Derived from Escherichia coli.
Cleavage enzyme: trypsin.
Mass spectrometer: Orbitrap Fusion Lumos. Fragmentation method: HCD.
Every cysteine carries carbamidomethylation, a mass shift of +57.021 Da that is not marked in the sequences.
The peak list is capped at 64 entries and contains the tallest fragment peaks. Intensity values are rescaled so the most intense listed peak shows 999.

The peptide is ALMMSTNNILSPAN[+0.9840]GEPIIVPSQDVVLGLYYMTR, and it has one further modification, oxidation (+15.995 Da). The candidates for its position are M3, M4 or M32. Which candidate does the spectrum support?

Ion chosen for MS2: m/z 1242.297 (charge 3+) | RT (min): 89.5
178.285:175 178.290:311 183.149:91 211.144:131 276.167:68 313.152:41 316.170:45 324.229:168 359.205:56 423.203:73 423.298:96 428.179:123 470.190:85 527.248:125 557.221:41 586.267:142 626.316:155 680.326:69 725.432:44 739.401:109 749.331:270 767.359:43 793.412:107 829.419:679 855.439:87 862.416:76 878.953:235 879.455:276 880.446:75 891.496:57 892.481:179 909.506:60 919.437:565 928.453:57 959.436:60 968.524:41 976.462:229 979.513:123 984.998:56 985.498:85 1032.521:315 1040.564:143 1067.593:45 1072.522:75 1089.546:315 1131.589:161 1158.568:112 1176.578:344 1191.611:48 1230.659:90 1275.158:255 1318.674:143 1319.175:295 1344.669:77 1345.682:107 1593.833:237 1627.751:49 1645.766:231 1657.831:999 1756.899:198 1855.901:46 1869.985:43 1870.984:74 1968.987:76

y14++ at 829.419, y7 at 919.437 and y14 at 1657.831 can be matched with the modification on M32, but not with it on M4. For y14++ at 829.419, y7 at 919.437 and y14 at 1657.831, M32 gives a match and placement on M3 gives none. Modified at M32: ALMMSTNNILSPAN[+0.9840]GEPIIVPSQDVVLGLYYM[+15.9949]TR.

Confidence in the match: 95%
Interpreted peaks: 183.149 internal PI-CO, 211.144 internal PI, 276.167 y2, 313.152 internal PSQ, 316.170 b3, 324.229 internal PII, 359.205 y3-CH4SO, 423.203 y3, 423.298 internal PIIV, 428.179 internal PSQD, 470.190 internal PAN[+0.9840]GE, 527.248 internal PSQDV, 586.267 y4, 626.316 internal PSQDVV, 749.331 b7, 829.419 y14++, 855.439 y7-CH4SO, 862.416 y6, 878.953 y15++, 879.455 y15++ iso1, 919.437 y7, 959.436 b9-NH3, 968.524 y8-CH4SO, 976.462 b9, 1032.521 y8, 1040.564 y18++, 1067.593 y9-CH4SO, 1072.522 b10-NH3, 1089.546 b10, 1131.589 y9, 1158.568 b11-H2O, 1176.578 b11, 1230.659 y10, 1275.158 y23++, 1318.674 y24++, 1319.175 y24++ iso1, 1344.669 b13, 1345.682 y11, 1593.833 y14-CH4SO, 1627.751 b16-H2O, 1645.766 b16, 1657.831 y14, 1756.899 y15, 1855.901 b18, 1869.985 y16, 1870.984 y16 iso1, 1968.987 b19